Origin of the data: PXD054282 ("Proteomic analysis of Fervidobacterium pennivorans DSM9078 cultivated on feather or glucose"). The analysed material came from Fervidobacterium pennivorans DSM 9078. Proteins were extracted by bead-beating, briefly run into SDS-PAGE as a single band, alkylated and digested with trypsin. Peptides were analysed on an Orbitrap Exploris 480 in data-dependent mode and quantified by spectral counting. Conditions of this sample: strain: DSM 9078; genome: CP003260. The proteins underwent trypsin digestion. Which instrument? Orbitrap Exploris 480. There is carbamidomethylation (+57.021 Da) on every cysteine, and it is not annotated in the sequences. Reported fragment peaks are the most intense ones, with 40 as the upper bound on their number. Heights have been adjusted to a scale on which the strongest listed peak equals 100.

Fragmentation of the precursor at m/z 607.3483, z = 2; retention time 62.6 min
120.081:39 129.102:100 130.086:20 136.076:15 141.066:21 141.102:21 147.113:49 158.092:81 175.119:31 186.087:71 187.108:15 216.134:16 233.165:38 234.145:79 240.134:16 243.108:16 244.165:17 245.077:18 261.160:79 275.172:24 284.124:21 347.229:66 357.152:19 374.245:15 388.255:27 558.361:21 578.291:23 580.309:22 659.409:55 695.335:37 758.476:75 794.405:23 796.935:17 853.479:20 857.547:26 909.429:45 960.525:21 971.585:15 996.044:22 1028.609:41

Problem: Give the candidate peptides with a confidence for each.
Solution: NAGNVVTGILGAK
Reliability: 99%

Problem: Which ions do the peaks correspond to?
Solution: 129.102 = y1-H2O, 158.092 = a2, 758.476 = y8, 186.087 = b2, 659.409 = y7, 147.113 = y1, 1028.609 = y11, 388.255 = y4, 857.547 = y9, 275.172 = y3, 558.361 = y6, 130.086 = y1-NH3, 357.152 = b4, 243.108 = b3, 971.585 = y10

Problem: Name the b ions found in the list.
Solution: b2, b3 and b4.

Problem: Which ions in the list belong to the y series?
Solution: y1, y3, y4, y6, y7, y8, y9, y10 and y11.

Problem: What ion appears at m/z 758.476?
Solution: The identity of the m/z 758.476 peak is y8: the last 8 residues (VTGILGAK), charge 1+.

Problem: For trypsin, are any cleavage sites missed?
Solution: It has none.